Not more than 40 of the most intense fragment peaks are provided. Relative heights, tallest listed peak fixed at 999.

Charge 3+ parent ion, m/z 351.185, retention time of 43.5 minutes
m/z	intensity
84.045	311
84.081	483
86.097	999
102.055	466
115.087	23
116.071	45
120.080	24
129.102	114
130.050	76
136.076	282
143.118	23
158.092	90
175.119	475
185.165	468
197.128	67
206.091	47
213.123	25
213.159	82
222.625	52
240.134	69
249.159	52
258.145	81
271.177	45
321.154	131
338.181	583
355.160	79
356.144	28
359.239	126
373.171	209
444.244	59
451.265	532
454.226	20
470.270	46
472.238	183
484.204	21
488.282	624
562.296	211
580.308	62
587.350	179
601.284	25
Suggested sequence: KEDVELYR, 99%
Calculated monoisotopic mass: 1050.5346 Da | Bond coverage: 6 of 7 | Measured neutral mass: 1050.533 Da | Order taken from the database: K1-E2
Assignments: imm E-H2O = 84.045; imm K-NH3 = 84.081; imm L/I = 86.097; imm E = 102.055; imm Y = 136.076; y1-NH3 = 158.092; y1 = 175.119; b2-H2O = 240.134; b2 = 258.145; y2-NH3 = 321.154; y2 = 338.181; b3-H2O = 355.160; b3-NH3 = 356.144; b3 = 373.171; a4 = 444.244; y3 = 451.265; b4-H2O = 454.226; b4 = 472.238; y4-H2O = 562.296; y4 = 580.308; b5 = 601.284

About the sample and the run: The protein sample was treated with trypsin for digestion. Instrument for these spectra: Q Exactive Plus.